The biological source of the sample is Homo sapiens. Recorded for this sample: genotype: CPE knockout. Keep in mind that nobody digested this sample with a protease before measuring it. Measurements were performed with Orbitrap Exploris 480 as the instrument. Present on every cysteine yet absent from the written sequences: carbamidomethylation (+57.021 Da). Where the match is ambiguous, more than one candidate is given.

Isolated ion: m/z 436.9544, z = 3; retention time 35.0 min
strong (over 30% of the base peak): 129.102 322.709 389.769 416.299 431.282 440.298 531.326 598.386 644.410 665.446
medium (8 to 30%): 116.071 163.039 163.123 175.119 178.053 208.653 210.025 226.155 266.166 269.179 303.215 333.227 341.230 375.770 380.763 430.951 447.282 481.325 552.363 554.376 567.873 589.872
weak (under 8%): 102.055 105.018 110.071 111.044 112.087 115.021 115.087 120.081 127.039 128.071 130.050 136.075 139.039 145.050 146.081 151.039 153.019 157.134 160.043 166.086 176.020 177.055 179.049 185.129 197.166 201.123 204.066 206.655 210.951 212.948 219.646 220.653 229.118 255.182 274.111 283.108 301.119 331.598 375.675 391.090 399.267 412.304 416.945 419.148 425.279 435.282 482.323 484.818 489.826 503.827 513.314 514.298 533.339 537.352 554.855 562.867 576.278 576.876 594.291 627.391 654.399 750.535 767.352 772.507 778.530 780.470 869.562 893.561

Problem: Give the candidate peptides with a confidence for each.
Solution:
1) LARVPKLDLKR, near certain

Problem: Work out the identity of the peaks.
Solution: y1 +R at 175.12, y2 +K at 303.22, y3 +L at 416.30, y3++ at 208.65, y4 +D at 531.33, y4++ at 266.17, y5 +L at 644.41, y5++ at 322.71, y6 +K at 772.51, y7 +P at 869.56, y7++ at 435.28, y8++ +V at 484.82, y9++ +R at 562.87, y10++ +A at 598.39, b2 +LA at 185.13, b3 +R at 341.23, b4 +V at 440.30, b4++ at 220.65, b5 +P at 537.35, b5++ at 269.18, b6 +K at 665.45, b6++ at 333.23, b7 +L at 778.53, b7++ at 389.77, b8 +D at 893.56, b8++ at 447.28, b9++ +L at 503.83, b10++ +K at 567.87, y4-H2O at 513.31, y4-NH3 at 514.30, y10-NH3++ at 589.87, b7-H2O++ at 380.76, a2 at 157.13, a4 at 412.30, a7 at 750.54, precursor-H2O+++ at 430.95, precursor-NH3+++ at 431.28, LD-CO internal at 201.12, PK internal at 226.16, LD internal at 229.12, RVPK internal at 481.33, imm(R-NH3) at 112.09

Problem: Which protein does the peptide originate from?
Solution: Secretogranin-1 (CHGB, P05060), residues 589 to 599.

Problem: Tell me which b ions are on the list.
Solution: b2, b3, b4, b5, b6, b7, b8, b9 and b10.

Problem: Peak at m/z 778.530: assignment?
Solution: At m/z 778.530 the ion is b7, which denotes the first 7 residues (LARVPKL), charge 1+.

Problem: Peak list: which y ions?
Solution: y1, y2, y3, y4, y5, y6, y7, y8, y9 and y10.